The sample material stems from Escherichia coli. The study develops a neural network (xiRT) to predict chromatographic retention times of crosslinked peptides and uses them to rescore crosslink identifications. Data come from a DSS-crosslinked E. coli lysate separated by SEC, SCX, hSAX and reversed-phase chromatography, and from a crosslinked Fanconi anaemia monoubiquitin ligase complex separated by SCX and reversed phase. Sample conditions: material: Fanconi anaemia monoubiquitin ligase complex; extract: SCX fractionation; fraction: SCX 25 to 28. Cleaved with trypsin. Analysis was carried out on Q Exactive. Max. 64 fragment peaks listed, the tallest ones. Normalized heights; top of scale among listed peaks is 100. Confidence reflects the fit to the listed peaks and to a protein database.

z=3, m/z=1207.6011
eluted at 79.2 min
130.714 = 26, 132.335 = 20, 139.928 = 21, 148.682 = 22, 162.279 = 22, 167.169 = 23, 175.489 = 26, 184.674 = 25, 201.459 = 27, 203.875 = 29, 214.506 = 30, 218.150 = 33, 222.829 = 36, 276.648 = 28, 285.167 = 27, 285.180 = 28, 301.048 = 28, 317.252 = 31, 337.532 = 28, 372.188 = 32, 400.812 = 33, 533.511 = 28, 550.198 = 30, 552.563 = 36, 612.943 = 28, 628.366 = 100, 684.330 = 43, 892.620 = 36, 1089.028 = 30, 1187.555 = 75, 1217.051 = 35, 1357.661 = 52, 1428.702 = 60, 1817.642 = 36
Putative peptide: KQDPSGAFVWTTYAALQSLQAGLNQSDDPAEIAK
Confidence in the match: 60%
Other candidates: something else 40%
Identified fragments: 218.150 (y2), 628.366 (y6), 1187.555 (y11), 1357.661 (y13), 1428.702 (y14), 372.188 (b3), 684.330 (b7)